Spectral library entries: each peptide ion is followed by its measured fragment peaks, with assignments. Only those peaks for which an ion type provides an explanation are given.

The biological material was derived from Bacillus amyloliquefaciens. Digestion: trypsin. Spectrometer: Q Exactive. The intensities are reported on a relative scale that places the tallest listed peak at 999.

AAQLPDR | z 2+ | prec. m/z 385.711
101.071 922 immonium Q
112.087 44 immonium R-17
115.087 880 a2
143.081 586 b2
158.093 34 y1-17
175.119 999 y1
200.103 271 internal-AQ
213.087 78 internal-PD
214.155 176 internal-QL-28
242.151 24 internal-QL
243.146 36 a3
271.140 293 b3
273.118 83 y2-17
290.146 108 y2
305.669 292 y5-18^2
313.187 32 internal-AQL
369.188 29 y3-18
370.172 367 y3-17
483.256 74 y4-17
500.283 994 y4
610.329 127 y5-18
611.315 400 y5-17
628.341 590 y5
699.379 98 y6
Match probability: 0.99

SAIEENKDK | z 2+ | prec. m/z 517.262
129.102 326 y1-18
130.086 112 y1-17
131.082 877 a2
147.113 126 y1
157.134 170 internal-AI-28
159.077 398 b2
185.128 21 internal-AI
215.139 165 internal-IE-28
243.135 97 internal-IE
244.130 28 y2-18
254.151 17 b3-18
259.092 14 internal-EE
262.140 125 y2
272.161 137 b3
358.174 17 internal-NKD
372.225 34 y3-18
373.175 17 y6-17^2
381.683 26 y6^2
390.236 102 y3
438.228 275 y7^2
473.745 68 y8^2
504.279 205 y4
615.314 104 y5-18
633.320 360 y5
744.349 241 y6-18
762.357 999 y6
858.421 17 y7-17
875.448 477 y7
887.401 17 b8
Match probability: 0.99

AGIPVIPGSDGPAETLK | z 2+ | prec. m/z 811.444
129.103 21 y1-18
147.113 22 y1
169.097 17 internal-PA
169.134 211 internal-PV-28
197.129 557 internal-PV
214.155 41 a3
226.119 21 internal-GPA
242.151 40 b3
310.213 195 internal-IPV
339.203 35 b4
357.140 26 internal-PGSD
361.245 24 y3
410.277 96 a5
438.271 189 b5
490.289 16 y4
523.361 63 a6
527.266 17 y11-18^2
536.269 113 y11^2
551.356 40 b6
592.811 65 y12^2
658.380 30 y6
690.869 21 y14^2
697.392 13 y7-18
715.399 193 y7
830.419 27 y8
917.459 36 y9
974.482 65 y10
1053.523 84 y11-18
1071.533 999 y11
1167.577 17 y12-17
1184.615 96 y12
1283.681 19 y13
1380.745 63 y14
Match probability: 0.99